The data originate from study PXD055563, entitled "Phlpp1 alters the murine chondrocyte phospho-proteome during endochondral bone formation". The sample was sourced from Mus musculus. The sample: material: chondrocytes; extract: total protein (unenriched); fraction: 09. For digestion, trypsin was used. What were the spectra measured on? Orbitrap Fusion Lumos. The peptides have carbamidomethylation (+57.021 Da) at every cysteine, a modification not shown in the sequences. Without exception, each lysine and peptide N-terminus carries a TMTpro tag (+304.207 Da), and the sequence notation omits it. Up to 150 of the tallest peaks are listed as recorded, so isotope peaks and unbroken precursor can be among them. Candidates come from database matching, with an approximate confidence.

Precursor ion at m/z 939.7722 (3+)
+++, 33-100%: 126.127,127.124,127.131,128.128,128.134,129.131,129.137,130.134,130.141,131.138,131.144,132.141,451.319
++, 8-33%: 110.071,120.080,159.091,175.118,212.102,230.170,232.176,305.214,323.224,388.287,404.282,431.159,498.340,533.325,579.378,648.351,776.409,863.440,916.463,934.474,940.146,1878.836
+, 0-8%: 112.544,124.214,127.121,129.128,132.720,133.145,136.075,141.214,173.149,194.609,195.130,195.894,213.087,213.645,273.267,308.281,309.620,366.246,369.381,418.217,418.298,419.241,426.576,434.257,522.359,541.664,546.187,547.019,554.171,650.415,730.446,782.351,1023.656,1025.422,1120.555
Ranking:
  VEDQSAWPSMDDDEEEAGAK (prob. 0.99)
Modifications: only the fixed ones
Calculated monoisotopic mass: 2816.2944 Da
Precursor error: +0.1 ppm
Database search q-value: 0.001
From protein: Transmembrane protein 115 (Tmem115, Q9WUH1)
Taxon: Mus musculus
Neutral mass: 2816.295 Da
Fragment ions: reporter = 126.127, reporter = 127.121, reporter = 127.124, reporter = 127.131, reporter = 128.128, reporter = 128.134, reporter = 129.128, reporter = 129.131, reporter = 129.137, reporter = 130.134, reporter = 130.141, reporter = 131.138, reporter = 131.144, reporter = 132.141, reporter = 133.145, imm. W = 159.091, cleaved tag = 305.214, b1 = 404.282, int(PSMD) = 431.159, y1 = 451.319, y2 = 522.359, b2 = 533.325, int(PSMDD) = 546.187, y3 = 579.378, b3 = 648.351, y4 = 650.415, b4 = 776.409, b5 = 863.440, b6-H2O = 916.463, b6 = 934.474, b7 = 1120.555